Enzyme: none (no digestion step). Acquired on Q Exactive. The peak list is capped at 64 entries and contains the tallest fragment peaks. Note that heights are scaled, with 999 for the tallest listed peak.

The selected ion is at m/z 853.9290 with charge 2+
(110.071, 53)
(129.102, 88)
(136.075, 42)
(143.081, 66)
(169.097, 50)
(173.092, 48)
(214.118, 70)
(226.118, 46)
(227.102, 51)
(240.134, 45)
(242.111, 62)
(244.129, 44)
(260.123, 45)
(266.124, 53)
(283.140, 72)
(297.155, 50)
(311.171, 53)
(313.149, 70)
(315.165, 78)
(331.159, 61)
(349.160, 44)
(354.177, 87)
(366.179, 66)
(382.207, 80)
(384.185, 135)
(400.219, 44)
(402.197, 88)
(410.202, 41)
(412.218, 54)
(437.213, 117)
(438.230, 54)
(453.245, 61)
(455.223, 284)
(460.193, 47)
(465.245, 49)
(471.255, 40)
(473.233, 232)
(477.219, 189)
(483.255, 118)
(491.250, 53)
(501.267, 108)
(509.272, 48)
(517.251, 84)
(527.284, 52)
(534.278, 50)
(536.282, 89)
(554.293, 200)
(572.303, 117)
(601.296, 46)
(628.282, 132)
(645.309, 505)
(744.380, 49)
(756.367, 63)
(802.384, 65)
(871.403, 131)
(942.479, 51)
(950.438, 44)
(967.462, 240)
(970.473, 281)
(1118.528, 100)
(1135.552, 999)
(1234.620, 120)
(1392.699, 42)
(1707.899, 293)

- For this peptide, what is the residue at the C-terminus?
  Residue: phenylalanine (F).

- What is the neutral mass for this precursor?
  1705.843 Da, i.e. (m/z − 1.00728) × 2.

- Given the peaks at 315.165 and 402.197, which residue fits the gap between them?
  That is a gap of 87.032, so it matches serine (S) (residue mass 87.032).

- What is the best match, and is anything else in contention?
  1. AAATSAVPAPNHQPEVF	high

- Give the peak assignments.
  491.250 [y4]; 756.367 [y6]; 967.462 [y8]; 1135.552 [y10]; 1234.620 [y11]; 1392.699 [y13]; 143.081 [b2]; 214.118 [b3]; 315.165 [b4]; 402.197 [b5]; 473.233 [b6]; 572.303 [b7]; 601.296 [y5-H2O]; 950.438 [y8-NH3]; 1118.528 [y10-NH3]; 297.155 [b4-H2O]; 384.185 [b5-H2O]; 455.223 [b6-H2O]; 554.293 [b7-H2O]; 169.097 [internal PA]; 173.092 [internal AT]; 226.118 [internal QP]; 227.102 [internal PE]; 242.111 [internal ATS-H2O]; 244.129 [internal AAT]; 260.123 [internal ATS]; 266.124 [internal HQ]; 283.140 [internal APN]; 331.159 [internal AATS]; 349.160 [internal PNH]; 477.219 [internal PNHQ]; 517.251 [internal PAPNH]; 645.309 [internal PAPNHQ]; 110.071 [imm. H]